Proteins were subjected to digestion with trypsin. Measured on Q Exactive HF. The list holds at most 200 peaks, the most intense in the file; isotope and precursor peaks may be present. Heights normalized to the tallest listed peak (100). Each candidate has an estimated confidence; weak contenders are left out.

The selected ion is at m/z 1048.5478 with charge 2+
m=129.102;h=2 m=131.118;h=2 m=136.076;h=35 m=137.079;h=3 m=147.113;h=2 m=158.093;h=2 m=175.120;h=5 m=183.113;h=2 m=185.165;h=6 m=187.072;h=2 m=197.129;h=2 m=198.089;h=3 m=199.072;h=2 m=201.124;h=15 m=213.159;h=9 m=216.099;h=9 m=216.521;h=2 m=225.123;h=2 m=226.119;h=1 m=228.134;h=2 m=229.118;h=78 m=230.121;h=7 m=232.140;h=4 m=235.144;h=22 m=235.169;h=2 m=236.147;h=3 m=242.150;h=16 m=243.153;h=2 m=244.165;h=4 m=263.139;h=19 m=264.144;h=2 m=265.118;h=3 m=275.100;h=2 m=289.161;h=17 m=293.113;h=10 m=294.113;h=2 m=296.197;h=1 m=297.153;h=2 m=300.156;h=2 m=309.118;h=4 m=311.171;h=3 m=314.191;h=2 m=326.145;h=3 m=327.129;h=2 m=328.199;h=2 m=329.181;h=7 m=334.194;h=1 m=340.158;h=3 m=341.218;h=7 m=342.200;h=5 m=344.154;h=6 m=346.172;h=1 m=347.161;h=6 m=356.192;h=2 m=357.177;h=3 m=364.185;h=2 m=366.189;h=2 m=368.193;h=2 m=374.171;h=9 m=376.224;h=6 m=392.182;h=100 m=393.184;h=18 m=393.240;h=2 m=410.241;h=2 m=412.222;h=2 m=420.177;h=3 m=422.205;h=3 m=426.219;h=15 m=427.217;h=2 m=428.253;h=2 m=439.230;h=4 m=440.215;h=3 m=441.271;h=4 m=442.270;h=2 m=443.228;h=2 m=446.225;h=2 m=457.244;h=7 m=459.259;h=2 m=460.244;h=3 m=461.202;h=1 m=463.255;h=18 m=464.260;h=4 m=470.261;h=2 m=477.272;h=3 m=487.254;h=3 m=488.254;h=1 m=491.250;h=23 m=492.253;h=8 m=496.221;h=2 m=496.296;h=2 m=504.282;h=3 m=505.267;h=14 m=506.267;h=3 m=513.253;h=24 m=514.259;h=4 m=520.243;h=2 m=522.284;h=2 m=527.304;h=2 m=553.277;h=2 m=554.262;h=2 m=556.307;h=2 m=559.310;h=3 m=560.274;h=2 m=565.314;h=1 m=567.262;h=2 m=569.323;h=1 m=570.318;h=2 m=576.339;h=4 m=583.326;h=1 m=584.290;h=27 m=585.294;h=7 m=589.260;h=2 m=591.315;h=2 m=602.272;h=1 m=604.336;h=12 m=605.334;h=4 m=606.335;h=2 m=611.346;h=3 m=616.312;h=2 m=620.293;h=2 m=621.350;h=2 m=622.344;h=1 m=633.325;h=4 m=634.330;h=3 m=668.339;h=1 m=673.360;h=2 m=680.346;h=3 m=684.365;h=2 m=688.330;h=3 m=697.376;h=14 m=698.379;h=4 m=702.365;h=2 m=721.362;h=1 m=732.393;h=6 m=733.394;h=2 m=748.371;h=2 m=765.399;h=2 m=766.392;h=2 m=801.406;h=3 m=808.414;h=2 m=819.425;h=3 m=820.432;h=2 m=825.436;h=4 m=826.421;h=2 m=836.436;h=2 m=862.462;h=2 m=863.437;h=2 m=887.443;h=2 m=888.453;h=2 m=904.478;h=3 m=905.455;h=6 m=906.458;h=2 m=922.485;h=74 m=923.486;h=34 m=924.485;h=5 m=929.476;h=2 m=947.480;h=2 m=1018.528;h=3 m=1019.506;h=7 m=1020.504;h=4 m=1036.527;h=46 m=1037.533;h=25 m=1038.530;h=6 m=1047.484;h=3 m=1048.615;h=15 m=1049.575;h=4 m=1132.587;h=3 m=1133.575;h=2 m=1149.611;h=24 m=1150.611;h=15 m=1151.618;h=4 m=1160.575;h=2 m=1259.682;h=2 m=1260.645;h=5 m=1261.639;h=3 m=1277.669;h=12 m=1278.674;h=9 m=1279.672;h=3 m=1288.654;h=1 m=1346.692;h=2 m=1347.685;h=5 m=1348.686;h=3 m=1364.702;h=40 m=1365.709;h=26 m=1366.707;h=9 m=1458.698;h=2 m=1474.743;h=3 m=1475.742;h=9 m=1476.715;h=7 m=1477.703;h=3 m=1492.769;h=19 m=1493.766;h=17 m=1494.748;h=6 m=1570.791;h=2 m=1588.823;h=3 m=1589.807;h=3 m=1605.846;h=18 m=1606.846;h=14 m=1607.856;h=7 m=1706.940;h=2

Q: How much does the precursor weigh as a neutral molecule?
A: 2095.081 Da, where the mass equals 2 times (m/z − 1.00728).

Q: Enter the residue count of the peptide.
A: 19 amino acid residues.

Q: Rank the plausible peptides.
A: VEYVLQSQINPQLASHGGR [very high]

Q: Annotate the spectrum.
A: y1+ at 175.120; y2+ at 232.140; y3+ at 289.161; y4+ at 426.219; y5+ at 513.253; y6+ at 584.290; y7+ at 697.376; y8+ at 825.436; y9+ at 922.485; y10+ at 1036.527; y11+ at 1149.611; y12+ at 1277.669; y13+ at 1364.702; y14+ at 1492.769; y15+ at 1605.846; b2+ at 229.118; b3+ at 392.182; b4+ at 491.250; b5+ at 604.336; b6+ at 732.393; b7+ at 819.425; b8+ at 947.480; b16++ at 904.478; y1-NH3+ at 158.093; y5-NH3+ at 496.221; y6-NH3+ at 567.262; y7-NH3+ at 680.346; y8-NH3+ at 808.414; y9-NH3+ at 905.455; y10-NH3+ at 1019.506; y11-NH3+ at 1132.587; y12-NH3+ at 1260.645; y13-H2O+ at 1346.692; y13-NH3+ at 1347.685; y14-H2O+ at 1474.743; y14-NH3+ at 1475.742; y15-NH3+ at 1588.823; b3-H2O+ at 374.171; b7-H2O+ at 801.406; b8-H2O+ at 929.476; a2+ at 201.124; a3+ at 364.185; a4+ at 463.255; a5+ at 576.339; VL-CO internal at 185.165; QS-H2O internal at 198.089; VL internal at 213.159; QS internal at 216.099; PQ internal at 226.119; IN internal at 228.134; YV-CO internal at 235.144; LQ internal at 242.150; YV internal at 263.139; EY-CO internal at 265.118; EY internal at 293.113; LQS-H2O internal at 311.171; QSQ-H2O internal at 326.145; LQS internal at 329.181; VLQ internal at 341.218; QSQ internal at 344.154; QIN internal at 356.192; YVL internal at 376.224; PQLA internal at 410.241; VLQS internal at 428.253; SQIN internal at 443.228; LQSQ internal at 457.244; YVLQ internal at 504.282; EYVL internal at 505.267; PQLASH internal at 634.330; Imm-Y at 136.076; Imm-Y M+1 at 137.079; b2+ M+1 at 230.121; YV-CO internal M+1 at 236.147; LQ internal M+1 at 243.153; YV internal M+1 at 264.144; EY internal M+1 at 294.113; b3+ M+1 at 393.184; a4+ M+1 at 464.260; b4+ M+1 at 492.253; EYVL internal M+1 at 506.267; y5+ M+1 at 514.259; y6+ M+1 at 585.294; y7+ M+1 at 698.379; b6+ M+1 at 733.394; b7+ M+1 at 820.432; y9-NH3+ M+1 at 906.458; y9+ M+1 at 923.486; y9+ M+2 at 924.485; y10-NH3+ M+1 at 1020.504; y10+ M+1 at 1037.533; y10+ M+2 at 1038.530; y11+ M+1 at 1150.611; y11+ M+2 at 1151.618; y12-NH3+ M+1 at 1261.639; y12+ M+1 at 1278.674; y12+ M+2 at 1279.672; y13-NH3+ M+1 at 1348.686; y13+ M+1 at 1365.709; y13+ M+2 at 1366.707; y14+ M+1 at 1493.766; y15+ M+1 at 1606.846; y15+ M+2 at 1607.856

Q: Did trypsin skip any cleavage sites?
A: None present.

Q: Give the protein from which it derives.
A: Fe/S biogenesis protein NfuA (nfuA, B4EZM8, Proteus mirabilis), residues 111 to 129.

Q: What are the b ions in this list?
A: b2, b3, b4, b5, b6, b7, b8 and b16.